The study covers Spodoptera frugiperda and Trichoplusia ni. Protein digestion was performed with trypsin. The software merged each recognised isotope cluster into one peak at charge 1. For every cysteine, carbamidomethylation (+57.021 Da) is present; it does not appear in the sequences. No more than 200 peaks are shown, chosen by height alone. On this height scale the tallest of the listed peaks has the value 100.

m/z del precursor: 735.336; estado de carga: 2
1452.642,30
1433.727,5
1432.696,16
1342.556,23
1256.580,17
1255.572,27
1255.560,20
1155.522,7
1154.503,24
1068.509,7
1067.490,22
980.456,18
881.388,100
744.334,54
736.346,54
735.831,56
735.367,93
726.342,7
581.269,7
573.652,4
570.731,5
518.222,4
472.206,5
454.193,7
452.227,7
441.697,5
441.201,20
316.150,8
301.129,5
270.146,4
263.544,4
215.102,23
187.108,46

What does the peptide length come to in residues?
12 residues long.

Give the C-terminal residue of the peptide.
R (arginine).

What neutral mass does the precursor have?
1468.657 Da, where the mass equals 2 times (m/z − 1.00728).

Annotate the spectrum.
y3 (452.227); y4 (581.269); y5 (744.334); y6 (881.388); y6++ (441.201); y7 (980.456); y8 (1067.490); y9 (1154.503); y10 (1255.572); b2 (215.102); b3 (316.150); b7 (726.342); b5-H2O (472.206); a2 (187.108); int(HY) (301.129); y10 isotope (1256.580)

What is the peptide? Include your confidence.
DVTSSVHYENYR
P(correct): 0.99

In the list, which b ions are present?
b2, b3 and b7.

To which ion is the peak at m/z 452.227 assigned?
m/z 452.227 is assigned as y3, that is, the last 3 residues (NYR), charge 1+.